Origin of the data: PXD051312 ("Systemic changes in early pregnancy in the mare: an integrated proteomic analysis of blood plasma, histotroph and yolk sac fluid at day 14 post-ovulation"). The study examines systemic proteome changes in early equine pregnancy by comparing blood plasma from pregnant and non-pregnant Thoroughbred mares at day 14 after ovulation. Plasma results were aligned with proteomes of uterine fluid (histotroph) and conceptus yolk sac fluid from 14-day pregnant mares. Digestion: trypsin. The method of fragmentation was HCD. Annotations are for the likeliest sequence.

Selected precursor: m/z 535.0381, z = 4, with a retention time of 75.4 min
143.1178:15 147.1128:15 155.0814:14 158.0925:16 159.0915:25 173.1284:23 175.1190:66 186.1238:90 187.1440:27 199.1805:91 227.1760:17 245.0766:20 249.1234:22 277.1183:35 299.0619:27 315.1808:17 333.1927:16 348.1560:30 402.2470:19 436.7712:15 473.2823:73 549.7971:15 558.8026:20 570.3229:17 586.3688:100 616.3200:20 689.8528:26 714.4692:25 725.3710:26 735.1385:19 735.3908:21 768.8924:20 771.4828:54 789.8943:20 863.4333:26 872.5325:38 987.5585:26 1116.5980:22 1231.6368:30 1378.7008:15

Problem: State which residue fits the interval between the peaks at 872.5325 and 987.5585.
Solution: Gap: 115.0260 | Match: aspartate (D) | Residue mass: 115.0269

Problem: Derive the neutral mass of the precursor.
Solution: It comes to 2136.123 Da, via (m/z − 1.00728) × 4.

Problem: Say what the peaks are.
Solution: 175.1190 is y1+ +R | 402.2470 is y3+ +QV | 473.2823 is y4+ +A | 586.3688 is y5+ +L | 714.4692 is y6+ +K | 771.4828 is y7+ +G | 872.5325 is y8+ +T | 436.7712 is y8++ | 987.5585 is y9+ +D | 1116.5980 is y10+ +E | 558.8026 is y10++ | 1231.6368 is y11+ +D | 616.3200 is y11++ | 1378.7008 is y12+ +F | 689.8528 is y12++ | 725.3710 is y13++ +A | 789.8943 is y14++ +E | 863.4333 is y15++ +F | 227.1760 is b2+ +II | 158.0925 is y1-NH3+ | 549.7971 is y10-H2O++ | 199.1805 is a2+ | 186.1238 is internal GK | 245.0766 is internal DE | 249.1234 is internal FE-CO | 277.1183 is internal FE | 333.1927 is internal GKF | 348.1560 is internal FEA

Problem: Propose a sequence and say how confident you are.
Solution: IIGKFEAFDEDTGKLAQVR
Conf.: 0.99

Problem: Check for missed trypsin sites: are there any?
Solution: Cleavage did not occur after K4 and K14; the total is 2.